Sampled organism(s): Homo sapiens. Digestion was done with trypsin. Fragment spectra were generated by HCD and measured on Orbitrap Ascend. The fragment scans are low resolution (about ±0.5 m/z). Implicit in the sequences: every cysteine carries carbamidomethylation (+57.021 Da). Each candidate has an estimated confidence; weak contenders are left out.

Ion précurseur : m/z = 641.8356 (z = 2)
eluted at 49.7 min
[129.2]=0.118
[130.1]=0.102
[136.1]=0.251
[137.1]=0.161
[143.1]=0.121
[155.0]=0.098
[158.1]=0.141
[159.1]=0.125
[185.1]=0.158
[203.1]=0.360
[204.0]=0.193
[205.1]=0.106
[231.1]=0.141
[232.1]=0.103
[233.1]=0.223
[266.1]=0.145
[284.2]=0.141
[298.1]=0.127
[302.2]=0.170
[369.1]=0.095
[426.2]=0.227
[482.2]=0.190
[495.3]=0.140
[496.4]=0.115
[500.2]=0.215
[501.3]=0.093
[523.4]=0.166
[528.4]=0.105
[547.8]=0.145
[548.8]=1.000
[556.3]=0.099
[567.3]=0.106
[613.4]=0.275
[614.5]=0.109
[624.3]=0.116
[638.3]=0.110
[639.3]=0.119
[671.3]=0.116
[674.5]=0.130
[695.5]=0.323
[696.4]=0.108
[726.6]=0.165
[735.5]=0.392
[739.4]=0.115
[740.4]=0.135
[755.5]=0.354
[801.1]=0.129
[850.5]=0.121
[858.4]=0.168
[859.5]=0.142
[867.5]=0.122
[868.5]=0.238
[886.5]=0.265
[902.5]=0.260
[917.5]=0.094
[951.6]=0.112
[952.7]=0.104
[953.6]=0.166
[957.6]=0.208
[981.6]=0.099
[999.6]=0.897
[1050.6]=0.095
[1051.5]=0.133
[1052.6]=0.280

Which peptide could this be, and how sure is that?
EGPPFISEAAVR(+10.01) (almost certain, 99%)

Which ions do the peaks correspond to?
185.1	y1
426.2	y4
755.5	y7
902.5	y8
999.6	y9
548.8	y10++
528.4	b5
266.1	b3-H2O
284.2	b3 or y2
500.2	a5 or y9++
981.6	y9-H2O or b10-H2O

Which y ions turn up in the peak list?
y1, y4, y7, y8, y9 and y10.

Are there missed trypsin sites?
Missed sites: 0.

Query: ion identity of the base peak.
At m/z 548.8: y10++, corresponding to the last 10 residues (PPFISEAAVR), charge 2+.